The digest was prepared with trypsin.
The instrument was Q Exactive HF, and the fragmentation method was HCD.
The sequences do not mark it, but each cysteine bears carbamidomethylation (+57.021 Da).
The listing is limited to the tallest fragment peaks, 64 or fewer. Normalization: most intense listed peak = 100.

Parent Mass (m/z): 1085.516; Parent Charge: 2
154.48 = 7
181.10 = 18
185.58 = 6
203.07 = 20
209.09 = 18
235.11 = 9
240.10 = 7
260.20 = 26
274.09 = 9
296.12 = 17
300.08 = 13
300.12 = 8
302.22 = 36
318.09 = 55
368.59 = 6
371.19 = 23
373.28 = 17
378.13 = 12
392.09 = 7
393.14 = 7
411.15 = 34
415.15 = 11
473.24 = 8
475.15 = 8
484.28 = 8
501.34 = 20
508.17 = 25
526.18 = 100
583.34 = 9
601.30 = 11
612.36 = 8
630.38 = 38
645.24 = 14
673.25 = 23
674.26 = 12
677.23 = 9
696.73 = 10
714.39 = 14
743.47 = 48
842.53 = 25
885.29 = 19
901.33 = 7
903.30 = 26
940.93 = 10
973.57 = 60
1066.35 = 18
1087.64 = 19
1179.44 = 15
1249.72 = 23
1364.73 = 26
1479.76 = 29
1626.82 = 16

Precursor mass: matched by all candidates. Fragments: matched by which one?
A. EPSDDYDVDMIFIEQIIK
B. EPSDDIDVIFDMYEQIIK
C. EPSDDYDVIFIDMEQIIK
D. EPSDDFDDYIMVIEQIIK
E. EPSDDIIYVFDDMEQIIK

D, which is EPSDDFDDYIMVIEQIIK.

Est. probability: 0.99
Fragment assignments: SD internal at 203.07, b2-H2O at 209.09, y2 at 260.20, b3-H2O at 296.12, SDD-H2O internal at 300.08, PSD internal at 300.12, SDD internal at 318.09, IEQ internal at 371.19, y3 at 373.28, DDF internal at 378.13, b4-H2O at 411.15, MVIE internal at 473.24, y4 at 501.34, b5-H2O at 526.18, y5 at 630.38, b6-H2O at 673.25, y6 at 743.47, y7 at 842.53, b8-H2O at 903.30, y8 at 973.57, b9-H2O at 1066.35, b10-H2O at 1179.44, y10 at 1249.72, y11 at 1364.73, y12 at 1479.76, y13 at 1626.82